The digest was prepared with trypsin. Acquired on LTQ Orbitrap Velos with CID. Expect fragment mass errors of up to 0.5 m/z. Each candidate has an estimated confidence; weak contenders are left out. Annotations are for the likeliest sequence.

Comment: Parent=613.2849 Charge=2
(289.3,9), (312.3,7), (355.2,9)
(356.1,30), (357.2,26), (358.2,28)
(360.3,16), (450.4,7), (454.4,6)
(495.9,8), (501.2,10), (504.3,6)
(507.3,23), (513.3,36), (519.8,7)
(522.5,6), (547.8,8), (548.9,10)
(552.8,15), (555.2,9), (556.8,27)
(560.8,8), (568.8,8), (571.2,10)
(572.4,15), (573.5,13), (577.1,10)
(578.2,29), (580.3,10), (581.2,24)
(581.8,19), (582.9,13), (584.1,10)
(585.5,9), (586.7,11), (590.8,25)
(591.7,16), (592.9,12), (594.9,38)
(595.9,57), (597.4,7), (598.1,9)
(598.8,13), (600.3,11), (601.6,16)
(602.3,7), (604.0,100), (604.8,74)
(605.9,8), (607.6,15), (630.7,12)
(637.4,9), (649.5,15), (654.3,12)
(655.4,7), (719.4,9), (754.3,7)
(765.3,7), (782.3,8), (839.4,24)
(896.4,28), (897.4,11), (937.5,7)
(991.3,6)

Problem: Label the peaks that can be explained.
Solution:
| m/z | ion |
|---|---|
| 604.0 | p-H2O++ |
| 513.3 | y9++ |
| 896.4 | y8+ |
| 556.8 | y10++ |
| 839.4 | y7+ |
| 507.3 | y4+ |
| 360.3 | y3+ |
| 572.4 | b6+ |
| 654.3 | y5+ |
| 897.4 | y8+ isotope |
| 289.3 | y2+ |
| 719.4 | b7+ |
| 547.8 | y10-H2O++ |
| 782.3 | y6+ |
| 312.3 | b3-H2O+ |
| 765.3 | y6-NH3+ |
| 937.5 | b9+ |
| 504.3 | y9-H2O++ |

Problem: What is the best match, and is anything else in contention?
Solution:
* LSEGGQM(+15.99)FANR 0.99

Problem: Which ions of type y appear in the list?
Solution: y2, y3, y4, y5, y6, y7, y8, y9 and y10.

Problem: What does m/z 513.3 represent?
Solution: You are looking at y9++ at m/z 513.3, which corresponds to the last 9 residues (EGGQMFANR), charge 2+.

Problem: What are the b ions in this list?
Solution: b6, b7 and b9.